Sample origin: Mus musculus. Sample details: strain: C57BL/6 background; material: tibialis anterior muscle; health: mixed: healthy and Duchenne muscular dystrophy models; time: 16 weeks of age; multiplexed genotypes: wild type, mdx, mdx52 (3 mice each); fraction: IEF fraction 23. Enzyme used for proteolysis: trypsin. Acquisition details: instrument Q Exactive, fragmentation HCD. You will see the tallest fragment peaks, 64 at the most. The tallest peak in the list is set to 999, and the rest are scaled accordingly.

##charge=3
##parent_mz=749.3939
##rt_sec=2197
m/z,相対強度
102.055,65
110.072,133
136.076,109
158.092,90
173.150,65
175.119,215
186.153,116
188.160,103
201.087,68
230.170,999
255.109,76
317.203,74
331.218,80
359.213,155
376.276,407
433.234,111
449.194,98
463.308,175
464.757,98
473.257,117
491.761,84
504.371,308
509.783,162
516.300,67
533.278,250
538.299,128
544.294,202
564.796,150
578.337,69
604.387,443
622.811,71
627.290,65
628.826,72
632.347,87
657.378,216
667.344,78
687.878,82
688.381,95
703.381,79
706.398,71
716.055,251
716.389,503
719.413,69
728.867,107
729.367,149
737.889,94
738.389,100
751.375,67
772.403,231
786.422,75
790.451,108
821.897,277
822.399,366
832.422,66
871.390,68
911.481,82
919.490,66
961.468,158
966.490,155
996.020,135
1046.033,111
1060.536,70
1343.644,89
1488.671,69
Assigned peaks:
102.055 → imm E
230.170 → tag ion
331.218 → a1
359.213 → b1
376.276 → y1
464.757 → b6 2+
473.257 → b2
491.761 → b7-NH3 2+
516.300 → a3
544.294 → b3
564.796 → b8 2+
604.387 → y2
628.826 → b9 2+
657.378 → b4
719.413 → y3
728.867 → b11 2+
729.367 → b11 2+ 13C
737.889 → y10 2+
738.389 → y10 2+ 13C
772.403 → b5
790.451 → y4
821.897 → b13 2+
822.399 → b13 2+ 13C
911.481 → b6-NH3
919.490 → y5
Peptide matches:
1. [TMT6plex]-ENAIDRAEQAEADK[Succinyl]K[TMT6plex] | 0.45
2. [TMT6plex]-ENALDRAEQAEADK[Succinyl]K[TMT6plex] | 0.45
Neutral mass: 2245.160 Da